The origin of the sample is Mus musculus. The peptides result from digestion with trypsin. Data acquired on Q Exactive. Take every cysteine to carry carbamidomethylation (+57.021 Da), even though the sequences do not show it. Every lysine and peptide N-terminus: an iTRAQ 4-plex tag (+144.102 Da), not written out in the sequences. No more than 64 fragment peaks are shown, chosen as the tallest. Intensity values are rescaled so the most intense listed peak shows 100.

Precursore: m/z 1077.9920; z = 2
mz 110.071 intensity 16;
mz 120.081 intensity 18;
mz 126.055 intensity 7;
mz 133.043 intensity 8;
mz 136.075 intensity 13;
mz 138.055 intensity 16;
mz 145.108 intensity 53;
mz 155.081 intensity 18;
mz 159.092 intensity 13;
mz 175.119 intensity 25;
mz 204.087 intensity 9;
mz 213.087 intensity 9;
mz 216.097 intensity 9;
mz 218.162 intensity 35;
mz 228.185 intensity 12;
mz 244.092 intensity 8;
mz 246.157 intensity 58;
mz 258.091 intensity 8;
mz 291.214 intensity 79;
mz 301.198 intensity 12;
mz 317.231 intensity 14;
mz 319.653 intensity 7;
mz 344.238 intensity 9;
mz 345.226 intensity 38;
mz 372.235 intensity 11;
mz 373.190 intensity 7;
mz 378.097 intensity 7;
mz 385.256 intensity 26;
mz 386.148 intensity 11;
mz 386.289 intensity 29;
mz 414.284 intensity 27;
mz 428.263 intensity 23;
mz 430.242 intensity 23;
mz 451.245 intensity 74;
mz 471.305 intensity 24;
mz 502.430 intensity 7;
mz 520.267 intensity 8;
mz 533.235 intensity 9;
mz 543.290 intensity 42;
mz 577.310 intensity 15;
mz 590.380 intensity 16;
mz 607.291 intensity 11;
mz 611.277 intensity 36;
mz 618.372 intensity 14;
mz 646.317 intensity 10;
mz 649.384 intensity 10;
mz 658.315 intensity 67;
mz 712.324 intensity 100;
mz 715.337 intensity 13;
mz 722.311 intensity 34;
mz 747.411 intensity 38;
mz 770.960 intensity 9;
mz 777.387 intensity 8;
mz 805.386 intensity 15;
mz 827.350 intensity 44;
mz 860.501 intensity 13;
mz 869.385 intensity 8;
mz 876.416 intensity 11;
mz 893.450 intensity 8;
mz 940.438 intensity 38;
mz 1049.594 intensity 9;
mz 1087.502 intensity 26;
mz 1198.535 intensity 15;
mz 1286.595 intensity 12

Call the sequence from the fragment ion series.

A neutral mass of 2153.969 Da follows from the precursor at m/z 1077.9920 with charge 2+.

Take water plus a proton (19.018) as the start and read the y series from the C-terminus:
y1 291.214: +272.196 = K(+144.10)
y2 451.245: +160.031 = C(+57.02)
y3 611.277: +160.032 = C(+57.02)
y4 712.324: +101.047 = T
y5 827.350: +115.026 = D
y7 1087.502: +260.152 = a mass that would fit F + L/I
y9 1286.595: +199.093 = a mass that would fit A + Q
Last y -> MH+ (whole peptide): 868.38 = unidentified residues

Reading the b ions from the N-terminus, with a proton (1.007) as the start:
b1 246.157: +245.150 = T with the terminal +144.10
b2 345.226: +99.069 = V
b4 607.291: +262.065 = a mass that would fit D + M(+15.99), or M + M
b5 722.311: +115.020 = D
b6 869.385: +147.074 = F

Combined: TV{262.065}DF{199.093}{260.152}DTCCK. These steps give only the mass of each gap.

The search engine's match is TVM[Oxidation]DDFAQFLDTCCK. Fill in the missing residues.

262.065: M[Oxidation]D, 262.062 by calculation
199.093: AQ, 199.096 by calculation
260.152: FL, 260.152 by calculation
Peptide mass: 2153.968 Da (calculated).

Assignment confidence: confident, 99%
What each peak is: 291.21: y1 | 451.25: y2 | 611.28: y3 | 712.32: y4 | 827.35: y5 | 1087.50: y7 | 1286.60: y9 | 246.16: b1 | 345.23: b2 | 607.29: b4 | 722.31: b5 | 869.39: b6 | 428.26: b3-CH4SO | 543.29: b4-CH4SO | 658.32: b5-CH4SO | 805.39: b6-CH4SO | 876.42: b7-CH4SO | 218.16: a1 | 317.23: a2 | 378.10: int. M[Oxidation]DD | 120.08: Imm-F | 133.04: Imm-C(cam) | 145.11: whole tag